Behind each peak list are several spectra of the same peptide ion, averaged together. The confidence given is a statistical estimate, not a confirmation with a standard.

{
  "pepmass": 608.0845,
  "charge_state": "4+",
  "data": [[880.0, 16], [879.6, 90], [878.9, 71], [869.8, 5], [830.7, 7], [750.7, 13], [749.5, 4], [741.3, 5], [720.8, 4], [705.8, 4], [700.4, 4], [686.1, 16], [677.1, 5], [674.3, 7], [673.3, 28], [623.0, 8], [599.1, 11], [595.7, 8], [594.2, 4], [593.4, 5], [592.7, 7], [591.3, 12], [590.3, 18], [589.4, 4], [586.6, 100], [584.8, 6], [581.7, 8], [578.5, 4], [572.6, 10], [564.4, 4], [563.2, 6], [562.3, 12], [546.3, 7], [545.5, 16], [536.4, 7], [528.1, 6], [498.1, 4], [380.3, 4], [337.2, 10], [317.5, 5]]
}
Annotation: 337.2 (b_5^2); 545.5 (b_4); 586.6 (y_15^3); 673.3 (b_5); 674.3 (b_5 isotope); 686.1 (y_12^2); 750.7 (y_13^2); 830.7 (y_14^2); 878.9 (y_15^2)
Peptide: HLFFQPC[+57.0215]EGELIVLIHVHLK (good, 90%)
Modified residues: carbamidomethylation on C7
Chemical formula: C115H177N29O27S
Theoretical neutral mass: 2428.3089 Da
Bond coverage: 5 of 19
Protein's organism: Schizosaccharomyces pombe
Residues the ladder does not order: H1-F4, G9-K20

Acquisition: Derived from Schizosaccharomyces pombe. Frag. method: CID. MS2 resolution: low (0.5 m/z tolerance).